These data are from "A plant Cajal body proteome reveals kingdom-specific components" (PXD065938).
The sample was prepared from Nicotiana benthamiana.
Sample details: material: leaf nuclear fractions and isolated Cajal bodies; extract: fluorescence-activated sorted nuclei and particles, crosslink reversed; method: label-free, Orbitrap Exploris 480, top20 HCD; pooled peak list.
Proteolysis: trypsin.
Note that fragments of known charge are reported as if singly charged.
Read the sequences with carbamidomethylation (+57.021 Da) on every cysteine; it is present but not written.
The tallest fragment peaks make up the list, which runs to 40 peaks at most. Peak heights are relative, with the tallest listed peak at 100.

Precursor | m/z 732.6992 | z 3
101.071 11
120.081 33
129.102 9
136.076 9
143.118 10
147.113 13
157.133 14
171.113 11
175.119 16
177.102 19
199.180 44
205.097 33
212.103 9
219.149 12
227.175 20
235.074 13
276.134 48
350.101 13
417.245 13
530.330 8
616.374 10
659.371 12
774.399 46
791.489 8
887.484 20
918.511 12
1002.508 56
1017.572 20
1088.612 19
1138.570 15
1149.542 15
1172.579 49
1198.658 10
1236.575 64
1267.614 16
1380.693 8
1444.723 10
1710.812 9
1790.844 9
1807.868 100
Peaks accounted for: 147.113 is y1, 1138.570 is y9, 1267.614 is y10, 1380.693 is y11, 1710.812 is y14, 1807.868 is y15, 205.097 is b2, 276.134 is b3, 129.102 is y1-H2O, 1790.844 is y15-NH3, 177.102 is a2, 120.081 is imm. F
Putative peptide: GFAIPNSEIESTLEEFREK
Est. probability: 0.90
Not ruled out: none
Mods: none | Formula: C97H150N24O34 | Backbone bonds with an ion: 8 of 18 | Protein match: DNA-directed RNA polymerase V subunit 5A-like isoform X1 (LOC104215507, A0A1U7VP06)